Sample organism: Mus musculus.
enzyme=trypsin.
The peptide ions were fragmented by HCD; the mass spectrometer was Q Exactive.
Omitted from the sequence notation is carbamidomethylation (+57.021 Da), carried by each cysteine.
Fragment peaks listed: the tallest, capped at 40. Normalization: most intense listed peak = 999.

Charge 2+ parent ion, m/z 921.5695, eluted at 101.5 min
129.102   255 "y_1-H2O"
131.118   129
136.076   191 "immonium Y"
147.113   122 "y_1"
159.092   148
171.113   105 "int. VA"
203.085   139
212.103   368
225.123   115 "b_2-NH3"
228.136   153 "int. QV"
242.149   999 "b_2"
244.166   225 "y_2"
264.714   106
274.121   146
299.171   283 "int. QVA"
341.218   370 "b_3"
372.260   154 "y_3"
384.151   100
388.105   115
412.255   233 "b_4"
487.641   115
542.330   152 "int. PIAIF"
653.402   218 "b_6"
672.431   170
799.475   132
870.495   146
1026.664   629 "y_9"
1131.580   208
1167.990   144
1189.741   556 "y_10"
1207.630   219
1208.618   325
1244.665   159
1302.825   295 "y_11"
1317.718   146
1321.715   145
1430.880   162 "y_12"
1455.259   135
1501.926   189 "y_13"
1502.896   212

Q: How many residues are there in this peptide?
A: Residue count: 16.

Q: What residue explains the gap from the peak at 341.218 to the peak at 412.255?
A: Observed 71.037, residue mass 71.037, matched to alanine (A).

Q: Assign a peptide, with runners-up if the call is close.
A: LQVAQLYPIAIFIKPK
Estimated probability: 0.99